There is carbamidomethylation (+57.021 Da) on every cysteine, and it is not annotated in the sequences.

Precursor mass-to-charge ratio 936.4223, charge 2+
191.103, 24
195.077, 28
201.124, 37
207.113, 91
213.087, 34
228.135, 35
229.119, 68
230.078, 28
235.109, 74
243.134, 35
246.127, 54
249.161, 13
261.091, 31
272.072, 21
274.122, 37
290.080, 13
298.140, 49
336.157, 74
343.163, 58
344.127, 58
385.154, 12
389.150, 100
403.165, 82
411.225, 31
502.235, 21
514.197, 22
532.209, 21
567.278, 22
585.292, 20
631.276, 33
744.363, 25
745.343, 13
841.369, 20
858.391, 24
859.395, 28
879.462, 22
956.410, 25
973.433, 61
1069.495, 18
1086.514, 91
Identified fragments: y_2 +AT 191.10, b_2 +VE 229.12, b_3 +C 389.15, b_4 +L 502.24, b_5 +E 631.28, b_6 +L 744.36, b_7 +D 859.40, b_8 +N 973.43, b_9 +L 1086.51, y_3-H2O 336.16, b_8-NH3 956.41, b_9-NH3 1069.50, a_2 201.12, int AY-CO 207.11, int NL 228.14, int DN 230.08, int AY 235.11, int LE 243.13, int CL-CO 246.13, int ME 261.09, int EC-H2O 272.07, int CL 274.12, int EC 290.08, int LDN 343.16, int ECL-H2O 385.15, int ECL 403.17, int ECLE 532.21
Best hit: VECLELDNLMETAYAT
Confidence in the match: 99%
Close rivals: n/a
Mods: only the fixed ones
Chemical formula: C79H126N18O30S2
Calculated monoisotopic mass: 1870.8329 Da
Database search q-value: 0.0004
Precursor neutral mass: 1870.830 Da
Peptide ends: one end was not made by the enzyme
Order not fixed by the main ion series: V1-E2, M10-Y14, A15-T16

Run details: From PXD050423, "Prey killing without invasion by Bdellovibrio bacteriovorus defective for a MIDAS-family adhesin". Sample details: organism: Escherichia coli prey with Bdellovibrio bacteriovorus predator; strain: B. bacteriovorus HD100 Δbd0875 on E. coli S17-1; material: empty bdelloplasts enriched by Percoll gradient; genotype: predator deletion of bd0875 (MIDAS adhesin). Proteins were subjected to digestion with trypsin. Fragmentation by HCD; spectra measured on Q Exactive.